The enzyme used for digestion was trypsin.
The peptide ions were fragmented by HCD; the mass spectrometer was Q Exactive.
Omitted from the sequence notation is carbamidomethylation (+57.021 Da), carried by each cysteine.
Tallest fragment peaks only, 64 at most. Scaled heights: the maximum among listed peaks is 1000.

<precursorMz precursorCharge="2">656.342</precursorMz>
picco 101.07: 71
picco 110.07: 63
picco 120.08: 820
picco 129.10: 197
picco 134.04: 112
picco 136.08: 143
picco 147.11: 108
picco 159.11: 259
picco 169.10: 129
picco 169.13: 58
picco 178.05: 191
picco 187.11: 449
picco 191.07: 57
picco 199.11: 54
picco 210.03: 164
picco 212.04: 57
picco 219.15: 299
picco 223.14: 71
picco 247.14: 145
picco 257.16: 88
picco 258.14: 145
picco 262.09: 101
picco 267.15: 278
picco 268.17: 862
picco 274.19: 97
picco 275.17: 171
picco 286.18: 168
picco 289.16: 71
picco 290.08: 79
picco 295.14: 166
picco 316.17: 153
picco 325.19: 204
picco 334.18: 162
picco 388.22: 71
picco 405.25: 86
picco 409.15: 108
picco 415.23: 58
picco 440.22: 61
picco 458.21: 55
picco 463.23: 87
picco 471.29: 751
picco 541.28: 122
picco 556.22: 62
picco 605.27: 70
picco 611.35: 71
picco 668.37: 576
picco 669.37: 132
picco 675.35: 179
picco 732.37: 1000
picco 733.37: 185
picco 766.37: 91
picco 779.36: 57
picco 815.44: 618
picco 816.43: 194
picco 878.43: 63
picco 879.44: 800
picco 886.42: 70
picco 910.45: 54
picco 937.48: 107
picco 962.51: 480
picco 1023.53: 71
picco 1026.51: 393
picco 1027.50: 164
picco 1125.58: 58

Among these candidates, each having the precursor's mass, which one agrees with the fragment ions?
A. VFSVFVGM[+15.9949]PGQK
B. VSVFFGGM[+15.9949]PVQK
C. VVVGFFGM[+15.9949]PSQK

B. Matched b and y ions per candidate: 7 for A, 11 for B and 2 for C.

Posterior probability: 99%
Assignments:
| m/z | ion |
|---|---|
| 147.11 | y1 |
| 275.17 | y2 |
| 471.29 | y4 |
| 675.35 | y6 |
| 732.37 | y7 |
| 879.44 | y8 |
| 440.22 | y8 2+ |
| 1026.51 | y9 |
| 1125.58 | y10 |
| 187.11 | b2 |
| 286.18 | b3 |
| 129.10 | y1-H2O |
| 257.16 | y2-H2O |
| 258.14 | y2-NH3 |
| 611.35 | y6-CH4SO |
| 668.37 | y7-CH4SO |
| 815.44 | y8-CH4SO |
| 962.51 | y9-CH4SO |
| 169.10 | b2-H2O |
| 268.17 | b3-H2O |
| 415.23 | b4-H2O |
| 159.11 | a2 |
| 219.15 | int(VF-CO) |
| 247.14 | int(VF) |
| 262.09 | int(GGM[+15.9949]) |
| 267.15 | int(FF-CO) |
| 295.14 | int(FF) |
| 316.17 | int(SVF-H2O) |
| 325.19 | int(PVQ) |
| 334.18 | int(SVF) |
| 409.15 | int(FGGM[+15.9949]) |
| 101.07 | imm(Q) |
| 120.08 | imm(F) |